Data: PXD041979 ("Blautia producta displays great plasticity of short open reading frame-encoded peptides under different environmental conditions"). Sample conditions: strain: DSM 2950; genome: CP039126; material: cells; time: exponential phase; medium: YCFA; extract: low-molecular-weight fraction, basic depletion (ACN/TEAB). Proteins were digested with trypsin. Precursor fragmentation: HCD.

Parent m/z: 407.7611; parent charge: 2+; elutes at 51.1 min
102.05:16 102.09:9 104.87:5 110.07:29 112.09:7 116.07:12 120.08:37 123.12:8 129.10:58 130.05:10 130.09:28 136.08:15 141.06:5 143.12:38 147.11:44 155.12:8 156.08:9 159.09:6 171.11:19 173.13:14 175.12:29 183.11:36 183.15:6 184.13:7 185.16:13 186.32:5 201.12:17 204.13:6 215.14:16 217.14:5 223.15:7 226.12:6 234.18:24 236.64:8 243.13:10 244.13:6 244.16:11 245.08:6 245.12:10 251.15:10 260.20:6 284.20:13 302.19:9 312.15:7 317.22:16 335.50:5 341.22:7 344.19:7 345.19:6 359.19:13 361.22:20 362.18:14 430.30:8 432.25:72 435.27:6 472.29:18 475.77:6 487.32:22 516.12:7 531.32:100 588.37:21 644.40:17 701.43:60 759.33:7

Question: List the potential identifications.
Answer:
1. LGIVAVSR, probability 99%

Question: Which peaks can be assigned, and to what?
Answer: 531.32 y5+, 432.25 y4+, 701.43 y7+, 143.12 a2+, 175.12 y1+, 361.22 y3+, 171.11 b2+, 644.40 y6+, 284.20 b3+, 245.12 y2-NH3+, 341.22 int. GIVA, 344.19 y3-NH3+, 112.09 imm R-NH3

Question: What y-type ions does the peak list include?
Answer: y1, y3, y4, y5, y6 and y7.

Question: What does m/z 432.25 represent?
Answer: The signal at m/z 432.25 corresponds to y4+, namely the last 4 residues (AVSR), charge 1+.